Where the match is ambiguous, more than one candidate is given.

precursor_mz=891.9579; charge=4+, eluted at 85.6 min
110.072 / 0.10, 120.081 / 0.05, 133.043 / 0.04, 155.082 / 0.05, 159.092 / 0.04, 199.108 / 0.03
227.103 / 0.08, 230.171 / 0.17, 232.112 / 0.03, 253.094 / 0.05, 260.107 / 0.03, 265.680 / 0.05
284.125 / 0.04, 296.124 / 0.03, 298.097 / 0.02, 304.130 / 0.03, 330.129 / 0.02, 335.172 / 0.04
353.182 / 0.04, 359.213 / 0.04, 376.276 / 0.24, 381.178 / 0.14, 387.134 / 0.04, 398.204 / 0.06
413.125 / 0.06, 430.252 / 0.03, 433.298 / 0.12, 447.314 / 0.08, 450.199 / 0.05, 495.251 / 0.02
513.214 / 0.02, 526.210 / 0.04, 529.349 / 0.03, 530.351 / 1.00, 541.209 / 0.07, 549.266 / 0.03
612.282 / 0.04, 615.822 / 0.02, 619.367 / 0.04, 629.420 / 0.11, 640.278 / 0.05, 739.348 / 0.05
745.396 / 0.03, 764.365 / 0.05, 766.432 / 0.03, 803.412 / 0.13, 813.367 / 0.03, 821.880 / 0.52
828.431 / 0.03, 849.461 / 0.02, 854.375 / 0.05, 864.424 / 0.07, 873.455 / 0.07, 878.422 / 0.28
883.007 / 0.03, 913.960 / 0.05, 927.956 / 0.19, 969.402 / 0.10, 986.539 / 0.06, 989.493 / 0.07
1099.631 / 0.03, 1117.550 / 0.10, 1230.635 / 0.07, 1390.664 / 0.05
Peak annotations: {"110.07": "immonium H", "133.04": "immonium C(cam)", "155.08": "int. PG", "159.09": "immonium W", "199.11": "int. PE-CO", "227.10": "int. PE", "230.17": "whole tag", "232.11": "int. C[Carbamidomethyl]V-CO", "253.09": "int. HD", "260.11": "int. C[Carbamidomethyl]V", "265.68": "y3++", "284.13": "int. GPE", "298.10": "int. C[Carbamidomethyl]H", "330.13": "int. VDD", "359.21": "b1", "376.28": "y1", "381.18": "int. PGPE", "387.13": "int. PEC[Carbamidomethyl]", "413.13": "int. C[Carbamidomethyl]HD", "430.25": "b2", "433.30": "y2", "526.21": "int. LC[Carbamidomethyl]HD", "530.35": "y3", "541.21": "int. PGPEC[Carbamidomethyl]", "629.42": "y4", "640.28": "int. PGPEC[Carbamidomethyl]V", "764.37": "b11++", "803.41": "b6", "813.37": "b12-NH3++", "821.88": "b12++", "878.42": "b13++", "927.96": "b14++", "989.49": "b7", "1117.55": "b8", "1230.64": "b9", "1390.66": "b10"}
Likeliest peptide: [TMT6plex]-EASTGQWQLC[Carbamidomethyl]HDLVPGPEC[Carbamidomethyl]VVDDLVPGK[TMT6plex] - 99%
Molecular formula: C150[13C]8H248N38[15N]2O49S2
Precursor mass error: +6.5 ppm
Intensity explained: 77%
Backbone bonds with an ion: 15 of 27
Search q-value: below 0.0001
Protein: Obscurin (Obscn, A2AAJ9)
Measured neutral mass: 3563.802 Da

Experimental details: The material is from Mus musculus. The sample: material: skeletal muscle. Protease for the digest: trypsin. Instrument for these spectra: Q Exactive HF.